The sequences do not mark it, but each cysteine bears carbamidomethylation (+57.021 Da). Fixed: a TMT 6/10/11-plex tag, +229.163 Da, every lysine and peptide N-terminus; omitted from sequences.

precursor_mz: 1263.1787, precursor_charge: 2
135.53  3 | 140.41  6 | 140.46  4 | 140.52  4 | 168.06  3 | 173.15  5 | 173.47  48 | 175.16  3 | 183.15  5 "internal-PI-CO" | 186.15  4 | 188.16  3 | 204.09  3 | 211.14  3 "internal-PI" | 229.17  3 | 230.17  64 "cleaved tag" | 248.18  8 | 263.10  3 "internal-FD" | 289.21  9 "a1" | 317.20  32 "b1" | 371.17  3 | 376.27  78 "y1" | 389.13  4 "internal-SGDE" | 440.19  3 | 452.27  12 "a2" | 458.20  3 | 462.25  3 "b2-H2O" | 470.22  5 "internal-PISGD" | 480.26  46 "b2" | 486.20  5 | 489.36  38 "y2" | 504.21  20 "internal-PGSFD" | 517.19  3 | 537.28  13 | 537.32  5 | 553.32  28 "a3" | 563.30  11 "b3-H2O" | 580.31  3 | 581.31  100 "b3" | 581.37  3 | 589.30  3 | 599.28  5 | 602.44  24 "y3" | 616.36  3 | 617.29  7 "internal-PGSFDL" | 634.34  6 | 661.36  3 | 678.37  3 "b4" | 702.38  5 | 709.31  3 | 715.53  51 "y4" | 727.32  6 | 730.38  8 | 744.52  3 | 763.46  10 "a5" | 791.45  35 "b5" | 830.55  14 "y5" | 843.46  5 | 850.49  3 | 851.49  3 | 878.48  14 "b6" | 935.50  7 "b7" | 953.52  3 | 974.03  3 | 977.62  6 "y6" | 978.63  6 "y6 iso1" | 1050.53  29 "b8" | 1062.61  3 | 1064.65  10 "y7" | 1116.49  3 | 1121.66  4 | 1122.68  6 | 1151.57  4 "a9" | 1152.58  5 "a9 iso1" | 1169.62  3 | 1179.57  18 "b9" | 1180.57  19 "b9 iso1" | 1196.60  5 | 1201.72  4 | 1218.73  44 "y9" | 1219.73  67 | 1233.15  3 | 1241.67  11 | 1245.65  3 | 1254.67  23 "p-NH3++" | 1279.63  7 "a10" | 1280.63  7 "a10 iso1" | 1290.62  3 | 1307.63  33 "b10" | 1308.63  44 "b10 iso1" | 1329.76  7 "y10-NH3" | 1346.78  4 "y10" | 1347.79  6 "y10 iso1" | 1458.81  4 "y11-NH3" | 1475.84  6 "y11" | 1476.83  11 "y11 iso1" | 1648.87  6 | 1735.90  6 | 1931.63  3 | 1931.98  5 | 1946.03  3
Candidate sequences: {"SYTPISGDEQPGSFDLLIK": 0.99}
Formula: C109[13C]8H183N23[15N]2O36 | Monoisotopic mass: 2524.3467 Da | Precursor mass error: -1.5 ppm | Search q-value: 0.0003 | Protein: NADH-cytochrome b5 reductase (CTHT_0022690, G0S4G1) | Protein positions: 119-137 | Taxon: Chaetomium thermophilum | Precursor neutral mass: 2524.343 Da

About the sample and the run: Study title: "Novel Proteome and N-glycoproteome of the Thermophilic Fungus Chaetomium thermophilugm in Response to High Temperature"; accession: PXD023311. Taxon: Thermochaetoides thermophila. Sample details: strain: CGMCC 3.17990; material: mycelium; medium: CCM medium; time: 3 days growth; temperature: 30, 50 and 55 °C mixed in one TMT set; fraction: 1. Proteins were subjected to digestion with trypsin. Fragmentation was carried out by HCD, with Q Exactive Plus as the instrument.